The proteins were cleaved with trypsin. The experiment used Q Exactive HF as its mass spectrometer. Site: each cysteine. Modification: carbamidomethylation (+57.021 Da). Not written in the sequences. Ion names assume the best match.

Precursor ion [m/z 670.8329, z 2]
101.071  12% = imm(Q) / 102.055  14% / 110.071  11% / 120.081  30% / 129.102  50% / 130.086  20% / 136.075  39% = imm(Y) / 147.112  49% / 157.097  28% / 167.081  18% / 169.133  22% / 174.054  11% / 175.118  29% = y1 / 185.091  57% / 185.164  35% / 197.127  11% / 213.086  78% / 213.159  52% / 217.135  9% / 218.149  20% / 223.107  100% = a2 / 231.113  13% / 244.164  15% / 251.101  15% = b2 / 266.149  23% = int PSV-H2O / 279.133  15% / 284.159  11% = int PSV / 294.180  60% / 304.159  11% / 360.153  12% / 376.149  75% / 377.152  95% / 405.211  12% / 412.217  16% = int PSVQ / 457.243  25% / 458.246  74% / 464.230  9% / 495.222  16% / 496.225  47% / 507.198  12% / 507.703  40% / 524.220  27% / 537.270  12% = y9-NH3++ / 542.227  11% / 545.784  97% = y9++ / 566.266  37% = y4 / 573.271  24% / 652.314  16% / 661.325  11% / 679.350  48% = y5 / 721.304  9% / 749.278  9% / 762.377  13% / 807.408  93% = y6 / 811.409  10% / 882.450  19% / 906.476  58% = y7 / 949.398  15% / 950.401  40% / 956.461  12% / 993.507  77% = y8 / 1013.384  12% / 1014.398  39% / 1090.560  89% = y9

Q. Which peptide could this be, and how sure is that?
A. SYPSVQLNNYR (99%)

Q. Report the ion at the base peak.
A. The ion at m/z 223.107 is a2, corresponding to the first 2 residues (SY), charge 1+, minus CO.

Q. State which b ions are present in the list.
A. b2.

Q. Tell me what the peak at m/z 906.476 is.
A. m/z 906.476 = y7; the last 7 residues (VQLNNYR), charge 1+.

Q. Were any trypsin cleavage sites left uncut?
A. None were missed.